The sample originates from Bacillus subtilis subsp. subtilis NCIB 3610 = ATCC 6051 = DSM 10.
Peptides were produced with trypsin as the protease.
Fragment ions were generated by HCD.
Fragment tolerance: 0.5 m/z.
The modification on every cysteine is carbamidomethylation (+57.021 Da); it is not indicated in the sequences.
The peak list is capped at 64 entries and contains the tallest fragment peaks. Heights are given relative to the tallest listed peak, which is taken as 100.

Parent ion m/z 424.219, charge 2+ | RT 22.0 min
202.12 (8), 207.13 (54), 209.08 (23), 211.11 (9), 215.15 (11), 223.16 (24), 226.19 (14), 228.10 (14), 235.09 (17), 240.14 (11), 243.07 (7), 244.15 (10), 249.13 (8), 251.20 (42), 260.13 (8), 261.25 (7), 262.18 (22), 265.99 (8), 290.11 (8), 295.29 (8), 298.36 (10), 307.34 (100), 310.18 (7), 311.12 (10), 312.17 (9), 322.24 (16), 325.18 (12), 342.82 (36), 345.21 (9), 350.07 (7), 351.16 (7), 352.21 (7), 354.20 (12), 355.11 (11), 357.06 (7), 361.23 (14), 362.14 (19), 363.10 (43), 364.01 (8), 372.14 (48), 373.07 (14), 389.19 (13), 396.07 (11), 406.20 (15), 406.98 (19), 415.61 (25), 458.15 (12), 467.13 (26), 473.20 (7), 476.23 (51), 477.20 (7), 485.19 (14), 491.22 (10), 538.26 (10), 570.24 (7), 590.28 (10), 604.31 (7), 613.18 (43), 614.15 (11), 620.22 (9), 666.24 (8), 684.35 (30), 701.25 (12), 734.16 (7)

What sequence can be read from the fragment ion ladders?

Taking the precursor at m/z 424.219 with its charge of 2+, we get a neutral mass of 846.423 Da.

Take water plus a proton (19.018) as the start and read the y series from the C-terminus:
y2 262.18: +243.16 = a gap that may be D + K/Q, or E + N, or G + W, or R + S (this step gives no order)
y3 363.10: +100.92 = T
y4 476.23: +113.13 = L/I
y5 613.18: +136.95 = H
y6 684.35: +71.17 = A
Last y ion to whole peptide (MH+): 163.08 = Y

Series: b; read from: N-terminus; start: a proton (1.007):
b2 235.09: +234.08 = a gap that may be A + Y, or F + S, or H + P, or M(+15.99) + S (this step gives no order)
b3 372.14: +137.05 = H
b4 485.19: +113.05 = L/I
b6 701.25: +216.06 = a gap that may be D + T, or E + S (this step gives no order)
What remains between the final b ion and the whole peptide (MH+, less water)? 128.17 = K/Q

b 701.25 plus y 262.18 differs from the neutral mass plus two protons by 114.99 = D

Matched peptide: YAHLTDK. Calculated mass: 846.424 Da. Note that the steps do not separate L from I or K from Q.

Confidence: firm
Annotated peaks:
| m/z | ion |
|---|---|
| 207.13 | a2 |
| 235.09 | b2 |
| 244.15 | y2-H2O |
| 262.18 | y2 |
| 307.34 | y5^2+ |
| 342.82 | y6^2+ |
| 354.20 | b3-H2O |
| 363.10 | y3 |
| 364.01 | y3 13C |
| 372.14 | b3 |
| 373.07 | b3 13C |
| 467.13 | b4-H2O |
| 476.23 | y4 |
| 477.20 | y4 13C |
| 485.19 | b4 |
| 613.18 | y5 |
| 614.15 | y5 13C |
| 666.24 | y6-H2O |
| 684.35 | y6 |
| 701.25 | b6 |